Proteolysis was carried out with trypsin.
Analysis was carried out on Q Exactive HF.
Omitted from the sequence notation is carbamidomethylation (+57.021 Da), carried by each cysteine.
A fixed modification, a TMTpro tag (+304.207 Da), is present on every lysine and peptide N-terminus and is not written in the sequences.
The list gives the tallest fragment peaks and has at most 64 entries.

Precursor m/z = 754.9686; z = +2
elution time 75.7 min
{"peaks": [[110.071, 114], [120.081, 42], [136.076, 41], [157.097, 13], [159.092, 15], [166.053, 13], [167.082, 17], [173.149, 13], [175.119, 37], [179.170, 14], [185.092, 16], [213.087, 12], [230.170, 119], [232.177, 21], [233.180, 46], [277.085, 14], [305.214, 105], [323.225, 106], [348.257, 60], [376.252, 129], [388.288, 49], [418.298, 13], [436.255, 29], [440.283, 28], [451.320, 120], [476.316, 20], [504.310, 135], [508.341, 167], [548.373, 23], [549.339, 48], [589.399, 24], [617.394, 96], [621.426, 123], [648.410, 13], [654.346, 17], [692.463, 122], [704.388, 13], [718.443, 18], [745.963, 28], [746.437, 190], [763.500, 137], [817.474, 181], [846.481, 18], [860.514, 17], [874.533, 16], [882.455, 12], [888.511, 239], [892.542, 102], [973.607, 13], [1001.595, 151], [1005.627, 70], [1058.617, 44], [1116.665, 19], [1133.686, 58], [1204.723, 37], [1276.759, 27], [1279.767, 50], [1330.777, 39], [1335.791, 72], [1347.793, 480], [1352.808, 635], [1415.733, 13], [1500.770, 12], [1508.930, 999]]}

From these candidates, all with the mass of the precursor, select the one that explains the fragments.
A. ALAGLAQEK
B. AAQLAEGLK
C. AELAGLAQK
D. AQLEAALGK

Which one? D, AQLEAALGK. b and y ions matched to peaks: 6 for A, 6 for B, 6 for C and 16 for D.

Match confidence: very strong
Ion assignments: intact tag = 305.214, a(1) = 348.257, b(1) = 376.252, y(1) = 451.320, a(2) = 476.316, b(2) = 504.310, y(2) = 508.341, a(3) = 589.399, b(3) = 617.394, y(3) = 621.426, y(4) = 692.463, a(4) = 718.443, precursor-H2O^2 = 745.963, b(4) = 746.437, y(5) = 763.500, b(5) = 817.474, a(6) = 860.514, y(6)-H2O = 874.533, b(6) = 888.511, y(6) = 892.542, a(7) = 973.607, b(7) = 1001.595, y(7) = 1005.627, b(8) = 1058.617, y(8)-NH3 = 1116.665, y(8) = 1133.686, precursor = 1508.930